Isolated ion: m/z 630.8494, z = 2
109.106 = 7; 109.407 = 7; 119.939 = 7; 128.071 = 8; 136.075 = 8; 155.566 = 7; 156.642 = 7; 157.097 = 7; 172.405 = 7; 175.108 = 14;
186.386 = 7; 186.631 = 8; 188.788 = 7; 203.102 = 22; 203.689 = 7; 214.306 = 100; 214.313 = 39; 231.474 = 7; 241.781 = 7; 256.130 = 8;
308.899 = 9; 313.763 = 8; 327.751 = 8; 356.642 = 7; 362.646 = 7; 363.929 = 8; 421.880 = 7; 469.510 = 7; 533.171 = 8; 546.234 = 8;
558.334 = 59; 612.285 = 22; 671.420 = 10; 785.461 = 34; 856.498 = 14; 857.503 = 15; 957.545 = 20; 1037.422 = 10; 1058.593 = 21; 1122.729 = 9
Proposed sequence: TTTTANLGAALAR
Certainty: 99%
Precursor mass error: +0.7 ppm; Backbone bonds with an ion: 6 of 12; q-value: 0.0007; Source protein: Septum site-determining protein MinD (minD, Q55900); Residues: 17-29; Observed mass: 1259.684 Da
Ions assigned: y6 at 558.334, y7 at 671.420, y8 at 785.461, y9 at 856.498, y10 at 957.545, y11 at 1058.593, b2 at 203.102, a2 at 175.108, y9 13C at 857.503

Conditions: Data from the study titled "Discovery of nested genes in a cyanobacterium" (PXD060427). Organism of origin: Synechocystis sp. PCC 6803. Sample details: strain: PCC 6803 wild type; material: cells; genotype: wild type carrying rhamnose-inducible FLAG-tagged protein plasmid; medium: CD medium, high-density cultivation; time: 24 h after rhamnose induction; extract: anti-FLAG co-immunoprecipitation eluate. The protease used was trypsin. Instrument of acquisition: Q Exactive HF. Where isotope peaks gave a fragment's charge, it was converted to its singly charged m/z.